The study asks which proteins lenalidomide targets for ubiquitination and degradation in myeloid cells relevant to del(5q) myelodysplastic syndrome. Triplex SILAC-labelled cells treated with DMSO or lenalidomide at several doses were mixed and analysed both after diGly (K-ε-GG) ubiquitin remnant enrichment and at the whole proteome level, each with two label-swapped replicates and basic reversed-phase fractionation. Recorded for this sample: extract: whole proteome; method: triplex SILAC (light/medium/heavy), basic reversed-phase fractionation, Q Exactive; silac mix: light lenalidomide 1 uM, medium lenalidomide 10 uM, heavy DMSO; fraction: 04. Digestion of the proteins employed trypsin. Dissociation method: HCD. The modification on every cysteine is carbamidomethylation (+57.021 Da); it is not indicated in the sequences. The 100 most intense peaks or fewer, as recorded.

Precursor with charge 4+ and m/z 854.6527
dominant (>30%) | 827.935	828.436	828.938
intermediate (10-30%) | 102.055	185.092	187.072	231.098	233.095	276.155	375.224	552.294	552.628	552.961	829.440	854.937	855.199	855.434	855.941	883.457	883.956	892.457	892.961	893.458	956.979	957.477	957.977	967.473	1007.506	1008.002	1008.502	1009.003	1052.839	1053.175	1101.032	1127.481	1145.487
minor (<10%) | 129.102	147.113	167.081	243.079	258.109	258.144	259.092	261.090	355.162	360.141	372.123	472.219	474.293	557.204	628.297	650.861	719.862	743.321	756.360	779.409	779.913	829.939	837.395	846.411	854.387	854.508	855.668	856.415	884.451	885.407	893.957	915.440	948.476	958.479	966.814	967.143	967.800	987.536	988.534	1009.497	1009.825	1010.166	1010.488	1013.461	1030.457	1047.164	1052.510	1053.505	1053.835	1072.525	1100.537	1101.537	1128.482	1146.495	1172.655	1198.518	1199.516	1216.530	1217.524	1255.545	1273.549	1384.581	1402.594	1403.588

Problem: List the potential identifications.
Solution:
#1 EMEQGVREADAGETEEPGAEGAGKGEEVVVVEK (almost certain)

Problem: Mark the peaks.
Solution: y(17)++ at 827.935; y(17)++ 13C at 828.436; y(17)++ 13C2 at 828.938; y(20)++ 13C at 1008.002; y(20)++ at 1007.506; y(17)++ 13C3 at 829.440; a(2) at 233.095; y(17)+++ 13C at 552.628; y(17)+++ at 552.294; y(31)+++ 13C2 at 1053.175; y(19)++ at 956.979; y(19)++ 13C at 957.477; y(20)++ 13C2 at 1008.502; y(31)+++ 13C at 1052.839; a(1) at 102.055; y(18)++ at 892.457; y(18)++ 13C at 892.961; y(22)++ 13C at 1101.032; y(29)+++ 13C2 at 967.473; int. ET at 231.098; b(10) at 1145.487; y(17)+++ 13C2 at 552.961; y(3) at 375.224; y(19)++ 13C2 at 957.977; y(18)++ 13C2 at 893.458; y(18)-H2O++ 13C at 883.956; y(18)-H2O++ at 883.457; b(10)-H2O at 1127.481; int. AD at 187.072; y(20)++ 13C3 at 1009.003; y(2) at 276.155; b(2) at 261.090; y(22)++ 13C2 at 1101.537; y(31)+++ 13C3 at 1053.505; b(13) at 1402.594; b(11) at 1216.530; y(9) at 987.536; y(29)+++ 13C at 967.143; y(16)++ at 779.409; y(18)-H2O++ 13C2 at 884.451; b(2)-H2O at 243.079; y(31)+++ at 1052.510; y(22)++ at 1100.537; b(11)-H2O at 1198.518; y(13)++ at 650.861; y(4) at 474.293; b(5)-H2O at 557.204; y(1) at 147.113; int. EQ at 258.109; int. ETE at 360.141; y(29)+++ 13C3 at 967.800; y(1)-H2O at 129.102; b(10)-H2O 13C at 1128.482; b(13) 13C at 1403.588; y(16)++ 13C at 779.913; b(12)-H2O at 1255.545; b(3)-H2O at 372.123; b(11)-H2O 13C at 1199.516; y(19)++ 13C3 at 958.479; y(29)+++ at 966.814; b(12) at 1273.549; b(14)-H2O++ at 743.321; b(13)-H2O at 1384.581; int. EPGA at 355.162; b(10) 13C at 1146.495; int. READ at 472.219; y(2)-H2O at 258.144; int. EE at 259.092; y(11) at 1172.655; b(9) at 1030.457; y(18)++ 13C3 at 893.957; y(9) 13C at 988.534; b(11) 13C at 1217.524

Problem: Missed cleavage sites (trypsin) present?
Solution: Yes: after R7 and K24 (2 in all).

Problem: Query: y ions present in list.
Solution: y1, y2, y3, y4, y9, y11, y13, y16, y17, y18, y19, y20, y22, y29 and y31.

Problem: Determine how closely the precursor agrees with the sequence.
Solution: Error in ppm: +2.5 (calculated m/z 854.6506).

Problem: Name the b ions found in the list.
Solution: b2, b9, b10, b11, b12 and b13.